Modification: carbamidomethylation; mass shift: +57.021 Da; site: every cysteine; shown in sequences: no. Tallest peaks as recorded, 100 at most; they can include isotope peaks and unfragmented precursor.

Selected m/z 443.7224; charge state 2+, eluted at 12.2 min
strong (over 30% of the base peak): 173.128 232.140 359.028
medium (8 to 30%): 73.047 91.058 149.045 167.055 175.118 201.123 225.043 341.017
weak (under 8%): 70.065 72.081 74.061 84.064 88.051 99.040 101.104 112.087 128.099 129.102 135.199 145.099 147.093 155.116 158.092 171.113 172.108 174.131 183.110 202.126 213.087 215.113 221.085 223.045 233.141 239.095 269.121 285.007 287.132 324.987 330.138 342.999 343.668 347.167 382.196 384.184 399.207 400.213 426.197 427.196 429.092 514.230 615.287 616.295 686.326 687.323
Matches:
1. TVATDSHR: 0.99
Modified residues: none
Chemical formula: C35H59N13O14
Theoretical neutral mass: 885.4304 Da
Cleavages seen: 5 of 7
From protein: Beta sliding clamp (dnaN, O06672)
Position in protein: 177-184
Observed mass: 885.430 Da
Order not shown by the fragments: T1-V2, S6-H7
Labelled peaks: 175.118 y1, 399.207 y3, 514.230 y4, 615.287 y5, 686.326 y6, 343.668 y6++, 201.123 b2, 158.092 y1-NH3, 183.110 b2-H2O, 74.061 a1, 173.128 a2, 72.081 imm V, 112.087 imm R-NH3, 174.131 a2 isotope, 202.126 b2 isotope, 400.213 y3 isotope, 616.295 y5 isotope, 687.323 y6 isotope

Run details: Species in the dataset: Streptococcus pneumoniae TIGR4 and Streptococcus pneumoniae D39. Sample details: strain: TIGR4; genotype: wild type; material: cell lysate; extract: size-exclusion fractions 4-5, >10 kDa, SDS-PAGE band. enzyme=trypsin. Instrument of acquisition: Q Exactive HF.